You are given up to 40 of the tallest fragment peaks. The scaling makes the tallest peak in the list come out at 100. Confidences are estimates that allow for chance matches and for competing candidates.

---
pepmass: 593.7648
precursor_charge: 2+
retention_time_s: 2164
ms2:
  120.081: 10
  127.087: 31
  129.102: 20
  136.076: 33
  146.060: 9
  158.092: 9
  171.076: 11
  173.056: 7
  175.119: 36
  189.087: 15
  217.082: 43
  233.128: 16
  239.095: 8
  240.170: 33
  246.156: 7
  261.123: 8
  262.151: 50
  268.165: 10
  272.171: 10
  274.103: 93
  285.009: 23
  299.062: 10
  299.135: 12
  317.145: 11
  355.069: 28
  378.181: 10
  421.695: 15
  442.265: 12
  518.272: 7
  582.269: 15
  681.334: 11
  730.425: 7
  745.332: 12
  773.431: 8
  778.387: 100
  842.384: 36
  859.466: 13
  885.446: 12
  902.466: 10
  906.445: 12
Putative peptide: TN[+0.9840]GAPYYM[+15.9949]PR (0.98)
Modifications: deamidation on N2 and oxidation on M8; Calculated monoisotopic mass: 1185.5125 Da; Precursor error: +2.2 ppm; Matched intensity: 54%; Cleavages seen: 7 of 9; Protein: Ras2 (PTSG_04610, F2U7X6); Location: 279-288; Order not shown by the fragments: T1-N2, Y7-M8
Explained peaks: 136.076 (Y immonium), 158.092 (y1-NH3), 175.119 (y1), 189.087 (a2), 217.082 (b2), 272.171 (y2), 274.103 (b3), 421.695 (y6++), 518.272 (y4-CH4SO), 582.269 (y4), 681.334 (y5-CH4SO), 745.332 (y5), 778.387 (y6-CH4SO), 842.384 (y6), 906.445 (y8-CH4SO)

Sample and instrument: The protease here was trypsin.